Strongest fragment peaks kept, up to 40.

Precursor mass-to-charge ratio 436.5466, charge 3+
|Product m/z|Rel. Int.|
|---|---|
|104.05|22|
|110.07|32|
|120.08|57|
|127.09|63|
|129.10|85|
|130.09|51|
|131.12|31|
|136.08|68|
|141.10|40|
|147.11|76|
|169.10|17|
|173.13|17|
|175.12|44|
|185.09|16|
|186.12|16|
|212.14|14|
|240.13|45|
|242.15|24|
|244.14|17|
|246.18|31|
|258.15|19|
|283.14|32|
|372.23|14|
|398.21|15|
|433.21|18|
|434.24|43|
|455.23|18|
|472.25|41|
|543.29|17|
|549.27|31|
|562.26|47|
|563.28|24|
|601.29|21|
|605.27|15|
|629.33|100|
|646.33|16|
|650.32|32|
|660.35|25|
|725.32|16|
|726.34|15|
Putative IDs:
1) (cam)-AKTNADTDGMVK, probability 0.65
2) AK(cam)TNADTDGMVK, probability 0.05
3) another sequence or form, probability 0.30
Precursor neutral mass: 1306.618 Da
Peak labels for the leading candidate: 147.11 (y1 +K), 246.18 (y2 +V), 434.24 (y4 +GM), 549.27 (y5 +D), 650.32 (y6 +T), 472.25 (b4), 543.29 (b5 +A), 129.10 (y1-18), 130.09 (y1-17), 240.13 (b2-17), 120.08 (b2-18^2), 455.23 (b4-17), 104.05 (immonium M)

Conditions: Source species: Mus musculus. Sample details: genotype: wild type. Digestion of the proteins employed trypsin. Spectra from Q Exactive Plus, fragmentation method HCD.